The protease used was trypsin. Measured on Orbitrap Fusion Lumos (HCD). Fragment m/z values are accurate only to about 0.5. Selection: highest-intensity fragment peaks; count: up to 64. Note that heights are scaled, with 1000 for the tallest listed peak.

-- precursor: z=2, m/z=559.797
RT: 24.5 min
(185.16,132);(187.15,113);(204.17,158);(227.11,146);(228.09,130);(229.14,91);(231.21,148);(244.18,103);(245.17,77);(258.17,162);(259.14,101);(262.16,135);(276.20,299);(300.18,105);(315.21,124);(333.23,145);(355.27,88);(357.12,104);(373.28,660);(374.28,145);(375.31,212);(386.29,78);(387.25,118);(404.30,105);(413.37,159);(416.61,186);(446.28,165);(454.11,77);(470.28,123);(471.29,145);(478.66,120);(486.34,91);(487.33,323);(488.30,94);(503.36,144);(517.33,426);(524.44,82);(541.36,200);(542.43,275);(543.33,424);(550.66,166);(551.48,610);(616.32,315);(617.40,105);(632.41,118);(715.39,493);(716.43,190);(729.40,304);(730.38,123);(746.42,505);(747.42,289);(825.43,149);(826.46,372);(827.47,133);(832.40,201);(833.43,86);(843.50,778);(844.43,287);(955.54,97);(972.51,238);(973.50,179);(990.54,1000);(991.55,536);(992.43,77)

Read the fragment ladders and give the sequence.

Precursor m/z 559.797 at 2+ works out to 1117.579 Da neutral mass.

Beginning at water plus a proton (19.018), read the y ions from the C-terminus:
y? 373.28: +354.26 = a stretch that the mass alone does not identify
y? 487.33: +114.05 = N
y? 616.32: +128.99 = E
y? 715.39: +99.07 = V
y? 843.50: +128.11 = K/Q
y? 990.54: +147.04 = F
MH+ minus the last y ion: 128.05 = K/Q

The b series is read from the N-terminus and starts from a proton (1.007):
b? 404.30: +403.29 = a stretch that the mass alone does not identify
b? 503.36: +99.06 = V
b? 632.41: +129.05 = E
b? 746.42: +114.01 = N
b? 972.51: +226.09 = possibly E + P, or L/I + L/I (order not shown)
How far from the last b ion to MH+ minus water? 128.07 = K/Q

So far the sequence reads (K/Q)F(K/Q)VEN(226.09 Da)(K/Q), with masses in place of the unread parts.

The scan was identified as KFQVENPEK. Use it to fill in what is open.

Gap 226.09 -> PE (226.095)
Its calculated mass is 1117.577 Da, and the precursor gives 1117.579.

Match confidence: 99%
Assignments:
y4++: 244.18
b2-H2O or y2-H2O: 258.17
y2 or b2: 276.20
y3-H2O: 355.27
y3: 373.28
y3 13C: 374.28
b3-H2O: 386.29
b3-NH3: 387.25
b3: 404.30
y4-NH3: 470.28
b4-NH3: 486.34
y4: 487.33
y4 13C: 488.30
b4: 503.36
y5: 616.32
y5 13C: 617.40
b5: 632.41
y6: 715.39
y6 13C: 716.43
b6-NH3: 729.40
b6-NH3 13C: 730.38
b6: 746.42
b6 13C: 747.42
b7-H2O or y7-H2O: 825.43
b7-NH3 or y7-NH3: 826.46
y7: 843.50
y7 13C: 844.43
b8-NH3: 955.54
b8: 972.51
y8: 990.54
y8 13C: 991.55